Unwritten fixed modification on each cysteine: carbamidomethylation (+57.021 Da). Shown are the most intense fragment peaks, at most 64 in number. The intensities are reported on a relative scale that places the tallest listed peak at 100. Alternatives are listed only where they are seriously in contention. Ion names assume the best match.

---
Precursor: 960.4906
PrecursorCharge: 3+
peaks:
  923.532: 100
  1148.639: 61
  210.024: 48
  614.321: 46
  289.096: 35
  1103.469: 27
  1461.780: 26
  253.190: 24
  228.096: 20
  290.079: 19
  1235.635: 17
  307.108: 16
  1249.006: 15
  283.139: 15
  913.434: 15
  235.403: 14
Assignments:
923.532: y9
1148.639: y11
614.321: y6
1461.780: y14
283.139: int(GQP)
Sequence: GLTTVFSGSGQPASQPESPQPLVSPAPSR 0.60; alternatively something else 0.40
Observed mass: 2878.450 Da

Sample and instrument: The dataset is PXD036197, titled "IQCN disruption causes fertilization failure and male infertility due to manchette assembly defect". Sample organism: Mus musculus. Sample details: strain: C57BL/6J; material: testis; time: 8 weeks of age; extract: calmodulin immunoprecipitation eluate. The sample was digested using trypsin. MS instrument: Q Exactive HF. Processing: isotope clusters collapsed and converted to charge 1; other peaks left as measured.